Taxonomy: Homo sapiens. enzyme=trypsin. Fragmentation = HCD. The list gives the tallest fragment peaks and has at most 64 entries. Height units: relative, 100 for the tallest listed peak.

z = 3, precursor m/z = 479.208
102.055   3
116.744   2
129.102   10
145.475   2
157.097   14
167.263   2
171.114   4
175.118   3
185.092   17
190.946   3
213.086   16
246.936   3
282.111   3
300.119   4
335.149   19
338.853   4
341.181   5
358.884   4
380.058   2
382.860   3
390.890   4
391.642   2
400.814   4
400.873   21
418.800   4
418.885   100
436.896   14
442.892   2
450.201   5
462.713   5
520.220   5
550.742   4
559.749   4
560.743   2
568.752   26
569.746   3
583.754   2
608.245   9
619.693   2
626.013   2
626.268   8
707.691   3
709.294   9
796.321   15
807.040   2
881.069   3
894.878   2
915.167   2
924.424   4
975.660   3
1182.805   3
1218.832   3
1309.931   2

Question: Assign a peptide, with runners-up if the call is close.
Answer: SPDPDKSTGTDC(+57.02)R (secure, 99%)

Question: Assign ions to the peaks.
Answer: y_1 at 175.118, y_2 at 335.149, y_5 at 608.245, y_6 at 709.294, y_7 at 796.321, y_8 at 924.424, y_8++ at 462.713, y_9++ at 520.220, y_10++ at 568.752, y_11++ at 626.268, b_2 at 185.092, b_3 at 300.119, y_10-H2O++ at 559.749, b_3-H2O at 282.111, a_2 at 157.097, int. PDK at 341.181

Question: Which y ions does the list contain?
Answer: y1, y2, y5, y6, y7, y8, y9, y10 and y11.